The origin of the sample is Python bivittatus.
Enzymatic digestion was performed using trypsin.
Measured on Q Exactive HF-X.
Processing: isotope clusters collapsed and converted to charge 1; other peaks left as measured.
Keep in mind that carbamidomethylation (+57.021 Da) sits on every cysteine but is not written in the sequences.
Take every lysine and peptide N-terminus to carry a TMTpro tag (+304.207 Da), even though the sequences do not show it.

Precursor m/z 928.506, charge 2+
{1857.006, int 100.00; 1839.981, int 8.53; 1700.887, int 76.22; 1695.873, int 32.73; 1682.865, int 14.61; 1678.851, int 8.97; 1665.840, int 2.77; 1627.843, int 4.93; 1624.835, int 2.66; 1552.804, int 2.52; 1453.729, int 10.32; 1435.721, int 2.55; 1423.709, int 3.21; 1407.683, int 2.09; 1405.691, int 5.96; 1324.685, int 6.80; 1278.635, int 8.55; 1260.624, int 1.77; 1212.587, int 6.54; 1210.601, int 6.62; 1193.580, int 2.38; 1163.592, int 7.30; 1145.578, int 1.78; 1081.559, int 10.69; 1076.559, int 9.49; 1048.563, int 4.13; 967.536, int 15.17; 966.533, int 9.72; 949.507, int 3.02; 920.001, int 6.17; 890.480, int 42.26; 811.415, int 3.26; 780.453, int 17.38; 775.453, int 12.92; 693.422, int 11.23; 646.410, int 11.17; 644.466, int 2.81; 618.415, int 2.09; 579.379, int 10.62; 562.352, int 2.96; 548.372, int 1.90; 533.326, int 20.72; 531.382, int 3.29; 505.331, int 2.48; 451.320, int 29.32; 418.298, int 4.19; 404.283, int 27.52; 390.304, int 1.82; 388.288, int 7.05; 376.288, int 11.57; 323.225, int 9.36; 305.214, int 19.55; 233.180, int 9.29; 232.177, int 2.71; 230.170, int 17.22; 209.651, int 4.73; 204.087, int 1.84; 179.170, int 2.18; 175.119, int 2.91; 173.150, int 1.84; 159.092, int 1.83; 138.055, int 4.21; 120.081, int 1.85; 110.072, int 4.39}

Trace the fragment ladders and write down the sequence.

In neutral form, the 2+ precursor at m/z 928.506 has a mass of 1854.997 Da.

y series (read from the C-terminus; start 19.018, water plus a proton):
y1 451.320: +432.302 = K(+304.21)
y2 579.379: +128.059 = Q
y3 693.422: +114.043 = N
y4 780.453: +87.031 = S
y5 966.533: +186.080 = W
y6 1081.559: +115.026 = D
y7 1210.601: +129.042 = E
Step from the final y ion to the whole peptide (MH+): 645.40 = residues left unassigned

The b ions, taken from the N-terminus, build up from a proton (1.007):
b1 404.283: +403.276 = V with the terminal +304.21
b2 533.326: +129.043 = E
b3 646.410: +113.084 = L/I
b4 775.453: +129.043 = E
b5 890.480: +115.027 = D
b6 1076.559: +186.079 = W
b7 1163.592: +87.033 = S
b9 1405.691: +242.099 = a gap that may be N + Q (this step gives no order)
From the last b ion to the whole peptide (MH+, less water): 432.30 = K(+304.21)

Peptide match VELEDWSNQK; calc. mass 1854.997 Da. Note that the steps do not separate L from I.

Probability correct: 0.99
Peak identities: imm. W at 159.09; whole tag at 305.21; a1 at 376.29; b1 at 404.28; y1 at 451.32; a2 at 505.33; b2 at 533.33; y2-NH3 at 562.35; y2 at 579.38; a3 at 618.42; b3 at 646.41; y3 at 693.42; b4 at 775.45; y4 at 780.45; b5 at 890.48; parent-NH3++ at 920.00; y5-NH3 at 949.51; y5 at 966.53; a6 at 1048.56; b6 at 1076.56; y6 at 1081.56; b7-H2O at 1145.58; b7 at 1163.59; y7-NH3 at 1193.58; y7 at 1210.60; b9 at 1405.69